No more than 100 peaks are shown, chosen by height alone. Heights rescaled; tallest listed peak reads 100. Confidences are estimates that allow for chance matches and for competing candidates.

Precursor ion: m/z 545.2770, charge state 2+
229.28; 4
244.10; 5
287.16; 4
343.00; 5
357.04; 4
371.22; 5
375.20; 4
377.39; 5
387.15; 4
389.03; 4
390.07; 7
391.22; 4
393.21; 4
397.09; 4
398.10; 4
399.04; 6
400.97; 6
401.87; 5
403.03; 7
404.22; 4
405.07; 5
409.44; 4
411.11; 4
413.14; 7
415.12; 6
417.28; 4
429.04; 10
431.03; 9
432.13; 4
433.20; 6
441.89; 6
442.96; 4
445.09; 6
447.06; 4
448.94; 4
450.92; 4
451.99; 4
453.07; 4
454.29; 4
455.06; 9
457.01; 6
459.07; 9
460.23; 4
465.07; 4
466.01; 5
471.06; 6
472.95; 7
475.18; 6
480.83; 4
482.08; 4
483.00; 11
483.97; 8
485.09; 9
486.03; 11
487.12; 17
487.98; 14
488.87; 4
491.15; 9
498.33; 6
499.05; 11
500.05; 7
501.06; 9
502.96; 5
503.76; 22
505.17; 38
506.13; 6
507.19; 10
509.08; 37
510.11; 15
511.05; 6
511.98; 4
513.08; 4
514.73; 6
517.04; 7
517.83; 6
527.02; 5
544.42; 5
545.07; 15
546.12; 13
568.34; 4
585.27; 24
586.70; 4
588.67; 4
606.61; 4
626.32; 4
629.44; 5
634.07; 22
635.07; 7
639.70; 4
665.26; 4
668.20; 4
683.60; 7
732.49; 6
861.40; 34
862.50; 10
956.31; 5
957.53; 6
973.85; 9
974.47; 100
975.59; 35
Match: QDVEIFEIP
Chance of being right: 50%
Close rivals: DQVEIFEIP (prob. 25%)
Neutral mass: 1088.539 Da
Fragment ions for the leading candidate: 974.47 [b(8)], 505.17 [y(4)], 975.59 [b(8) iso1], 861.40 [b(7)], 585.27 [b(5)], 862.50 [b(7) iso1], 455.06 [b(4)-NH3], 732.49 [b(6)], 506.13 [y(4) iso1], 957.53 [b(8)-NH3], 244.10 [b(2)], 229.28 [y(2)], 568.34 [b(5)-NH3]

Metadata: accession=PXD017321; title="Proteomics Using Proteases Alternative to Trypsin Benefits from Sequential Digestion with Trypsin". Sample source (organism): Schizosaccharomyces pombe OY26. MS/MS on LTQ Orbitrap Elite, fragmentation by CID. Fragment masses are of low resolution, good to about 0.5 m/z.